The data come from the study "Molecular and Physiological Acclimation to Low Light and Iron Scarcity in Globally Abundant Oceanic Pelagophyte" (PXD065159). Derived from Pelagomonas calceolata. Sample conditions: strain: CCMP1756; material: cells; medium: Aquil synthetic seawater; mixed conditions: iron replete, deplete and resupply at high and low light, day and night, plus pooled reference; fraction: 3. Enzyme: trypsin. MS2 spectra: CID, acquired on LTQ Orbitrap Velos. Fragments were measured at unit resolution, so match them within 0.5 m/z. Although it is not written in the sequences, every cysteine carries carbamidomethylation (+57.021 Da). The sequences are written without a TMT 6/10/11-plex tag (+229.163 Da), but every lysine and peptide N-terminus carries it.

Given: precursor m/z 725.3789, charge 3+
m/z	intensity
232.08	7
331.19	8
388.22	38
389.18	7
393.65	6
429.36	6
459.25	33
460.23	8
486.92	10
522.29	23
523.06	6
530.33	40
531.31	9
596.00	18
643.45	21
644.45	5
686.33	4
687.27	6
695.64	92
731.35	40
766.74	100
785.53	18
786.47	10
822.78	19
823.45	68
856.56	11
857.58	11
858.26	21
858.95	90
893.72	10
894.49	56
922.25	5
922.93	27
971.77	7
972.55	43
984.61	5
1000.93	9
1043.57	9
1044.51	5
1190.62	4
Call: EAPCVADAFQAAALAAGVGR, confident, 99%
Modifications: only the fixed ones
Formula: C91[13C]4H153N26[15N]O29S
Monoisotopic mass: 2173.1153 Da
Precursor mass error: -0.2 ppm
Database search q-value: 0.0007
From protein: Uncharacterized protein (PCAL00307_LOCUS22620, A0A7S4EDV8)
Protein's organism: Pelagomonas calceolata
Stretches of unproven order: E1-C4, V5-D7
Annotated peaks: [(766.74, "b13^2+"), (695.64, "b11^2+"), (972.55, "b7"), (530.33, "y6"), (731.35, "b12^2+"), (388.22, "y4"), (459.25, "y5"), (922.93, "b17^2+"), (522.29, "b8^2+"), (858.26, "b15^2+"), (643.45, "y7"), (822.78, "b14^2+"), (596.00, "b9^2+"), (785.53, "y9"), (856.56, "y10"), (486.92, "b7^2+"), (531.31, "y6 M+1"), (1000.93, "b19^2+"), (1043.57, "b8"), (460.23, "y5 M+1"), (389.18, "y4 M+1"), (232.08, "y2"), (687.27, "b4"), (644.45, "y7 M+1"), (984.61, "y11"), (1044.51, "b8 M+1"), (1190.62, "b9")]